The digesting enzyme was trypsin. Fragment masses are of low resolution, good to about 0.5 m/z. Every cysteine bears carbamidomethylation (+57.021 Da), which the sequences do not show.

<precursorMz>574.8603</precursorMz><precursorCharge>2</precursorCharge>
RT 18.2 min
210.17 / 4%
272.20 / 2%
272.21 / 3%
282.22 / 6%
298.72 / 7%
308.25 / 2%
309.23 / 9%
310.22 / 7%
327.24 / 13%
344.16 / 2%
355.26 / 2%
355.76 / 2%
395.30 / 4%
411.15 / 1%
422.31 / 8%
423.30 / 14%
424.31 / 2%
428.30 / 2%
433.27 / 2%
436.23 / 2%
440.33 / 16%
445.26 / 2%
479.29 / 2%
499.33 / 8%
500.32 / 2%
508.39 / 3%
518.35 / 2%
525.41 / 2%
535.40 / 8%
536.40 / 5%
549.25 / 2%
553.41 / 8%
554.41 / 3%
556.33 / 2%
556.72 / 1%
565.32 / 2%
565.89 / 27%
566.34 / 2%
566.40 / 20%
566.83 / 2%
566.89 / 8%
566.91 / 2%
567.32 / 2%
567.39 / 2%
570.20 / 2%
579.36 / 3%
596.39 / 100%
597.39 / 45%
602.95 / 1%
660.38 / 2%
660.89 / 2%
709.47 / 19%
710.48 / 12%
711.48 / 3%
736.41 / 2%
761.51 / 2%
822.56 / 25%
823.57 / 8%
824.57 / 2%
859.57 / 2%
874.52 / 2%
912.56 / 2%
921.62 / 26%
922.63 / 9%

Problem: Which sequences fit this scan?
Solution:
1. QVVLIPAGVPR (high, 99%)

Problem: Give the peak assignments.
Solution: 210.17 = b2-18, 272.21 = y2, 298.72 = y6^2, 309.23 = b3-18, 327.24 = b3, 355.26 = y7^2, 422.31 = b4-18, 423.30 = b4-17, 424.31 = b4-17+i, 428.30 = y4, 440.33 = b4, 499.33 = y5, 500.32 = y5+i, 525.41 = a5, 535.40 = b5-18, 553.41 = b5, 554.41 = b5+i, 565.89 = p-18^2, 579.36 = y6-17, 596.39 = y6, 597.39 = y6+i, 709.47 = y7, 822.56 = y8, 823.57 = y8+i, 921.62 = y9, 922.63 = y9+i

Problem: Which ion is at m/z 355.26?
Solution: The signal at m/z 355.26 corresponds to y7^2, namely the last 7 residues (IPAGVPR), charge 2+.

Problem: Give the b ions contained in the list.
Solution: b3, b4 and b5.

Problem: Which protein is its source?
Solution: Malate dehydrogenase, peroxisomal (MDH3, P32419), residues 70 to 80.